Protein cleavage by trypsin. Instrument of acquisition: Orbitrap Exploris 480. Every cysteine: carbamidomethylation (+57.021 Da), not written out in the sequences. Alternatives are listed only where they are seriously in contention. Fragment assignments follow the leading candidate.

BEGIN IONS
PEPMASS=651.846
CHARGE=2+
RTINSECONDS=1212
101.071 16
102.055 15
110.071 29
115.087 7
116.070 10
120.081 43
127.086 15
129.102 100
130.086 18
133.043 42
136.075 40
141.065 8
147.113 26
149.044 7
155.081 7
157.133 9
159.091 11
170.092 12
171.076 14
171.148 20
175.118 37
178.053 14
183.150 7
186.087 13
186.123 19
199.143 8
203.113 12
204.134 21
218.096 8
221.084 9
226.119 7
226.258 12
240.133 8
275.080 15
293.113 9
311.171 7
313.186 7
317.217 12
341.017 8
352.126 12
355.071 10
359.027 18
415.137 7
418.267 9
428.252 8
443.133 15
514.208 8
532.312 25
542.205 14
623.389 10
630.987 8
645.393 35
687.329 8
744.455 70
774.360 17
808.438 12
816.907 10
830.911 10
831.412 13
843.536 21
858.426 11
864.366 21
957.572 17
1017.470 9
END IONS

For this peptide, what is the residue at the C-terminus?
Lysine (K)

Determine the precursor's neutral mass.
Take the m/z, subtract 1.00728, multiply what remains by 2, and you get 1301.677 Da.

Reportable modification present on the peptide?
Negative.

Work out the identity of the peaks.
147.113,y1
204.134,y2
317.217,y3
418.267,y4
532.312,y5
645.393,y6
744.455,y7
843.536,y8
957.572,y9
186.087,b3
129.102,y1-H2O
130.086,y1-NH3
186.123,y2-H2O
443.133,b5-NH3
542.205,b6-NH3
313.186,int. NVV
428.252,int. VINT
133.043,Imm-C(cam)

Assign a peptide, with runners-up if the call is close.
GGACNVVINTLGK (prob. 0.99)

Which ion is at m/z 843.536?
The peak at m/z 843.536 is the ion y8, which here means the last 8 residues (VVINTLGK), charge 1+.

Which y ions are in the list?
y1, y2, y3, y4, y5, y6, y7, y8 and y9.

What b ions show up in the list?
b3.

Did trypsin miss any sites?
Zero.